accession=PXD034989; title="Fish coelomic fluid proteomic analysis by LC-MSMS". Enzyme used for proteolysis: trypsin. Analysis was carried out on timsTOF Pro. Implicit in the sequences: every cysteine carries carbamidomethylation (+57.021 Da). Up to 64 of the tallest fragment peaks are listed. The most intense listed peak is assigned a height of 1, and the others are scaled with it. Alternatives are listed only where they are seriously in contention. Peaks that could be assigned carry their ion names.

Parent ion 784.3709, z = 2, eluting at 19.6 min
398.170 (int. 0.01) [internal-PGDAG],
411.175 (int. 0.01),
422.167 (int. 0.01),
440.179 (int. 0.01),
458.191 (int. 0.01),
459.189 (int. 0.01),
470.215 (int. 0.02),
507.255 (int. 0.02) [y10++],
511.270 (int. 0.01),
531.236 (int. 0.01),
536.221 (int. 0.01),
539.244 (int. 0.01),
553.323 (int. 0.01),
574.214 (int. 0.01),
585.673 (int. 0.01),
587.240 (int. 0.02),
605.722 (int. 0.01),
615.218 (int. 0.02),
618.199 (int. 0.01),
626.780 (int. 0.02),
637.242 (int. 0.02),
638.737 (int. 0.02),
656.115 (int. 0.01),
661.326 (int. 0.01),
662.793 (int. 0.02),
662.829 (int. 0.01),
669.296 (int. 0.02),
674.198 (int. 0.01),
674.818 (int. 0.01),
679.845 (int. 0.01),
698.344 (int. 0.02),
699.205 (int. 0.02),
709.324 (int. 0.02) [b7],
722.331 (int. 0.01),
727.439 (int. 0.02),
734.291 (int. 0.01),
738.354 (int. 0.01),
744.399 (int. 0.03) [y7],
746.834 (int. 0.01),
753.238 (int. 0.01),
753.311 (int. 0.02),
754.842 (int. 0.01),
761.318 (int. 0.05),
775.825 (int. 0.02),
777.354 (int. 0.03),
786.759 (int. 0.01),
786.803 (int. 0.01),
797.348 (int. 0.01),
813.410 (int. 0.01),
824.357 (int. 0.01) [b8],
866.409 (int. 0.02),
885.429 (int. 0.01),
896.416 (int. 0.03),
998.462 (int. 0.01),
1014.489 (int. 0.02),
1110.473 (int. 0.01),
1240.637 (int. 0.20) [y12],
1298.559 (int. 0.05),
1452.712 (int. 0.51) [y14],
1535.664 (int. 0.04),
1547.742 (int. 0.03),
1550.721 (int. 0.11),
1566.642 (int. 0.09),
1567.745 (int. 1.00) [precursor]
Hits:
#1 DPDARPGDAGEQAIR (0.70)